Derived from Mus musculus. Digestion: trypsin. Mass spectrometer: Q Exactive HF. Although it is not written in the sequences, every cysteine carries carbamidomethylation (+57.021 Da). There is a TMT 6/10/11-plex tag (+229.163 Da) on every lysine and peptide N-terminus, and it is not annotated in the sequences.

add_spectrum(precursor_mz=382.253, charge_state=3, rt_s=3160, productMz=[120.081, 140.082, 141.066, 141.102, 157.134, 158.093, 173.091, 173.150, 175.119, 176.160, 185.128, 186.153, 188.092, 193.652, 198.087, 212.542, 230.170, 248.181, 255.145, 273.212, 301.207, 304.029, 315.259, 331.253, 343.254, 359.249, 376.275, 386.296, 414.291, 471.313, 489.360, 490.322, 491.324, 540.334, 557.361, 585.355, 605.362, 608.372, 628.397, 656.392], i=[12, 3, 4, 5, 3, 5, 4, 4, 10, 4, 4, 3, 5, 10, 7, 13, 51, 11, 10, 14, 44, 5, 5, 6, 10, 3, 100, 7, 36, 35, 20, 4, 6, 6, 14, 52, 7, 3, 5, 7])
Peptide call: AIGNALK
ID confidence: near certain, 99%
Mods: only the fixed ones | Formula: C46[13C]8H95N11[15N]2O13 | Share of listed intensity explained: 71% | Bond coverage: 6 of 6 | Species: Mus musculus | Measured neutral mass: 1143.737 Da
Ion assignments: 376.275 y1; 489.360 y2; 301.207 b1; 414.291 b2; 471.313 b3; 585.355 b4; 656.392 b5; 359.249 y1-17; 273.212 a1; 386.296 a2; 557.361 a4; 628.397 a5; 157.134 internal AL-28; 185.128 internal AL; 230.170 whole tag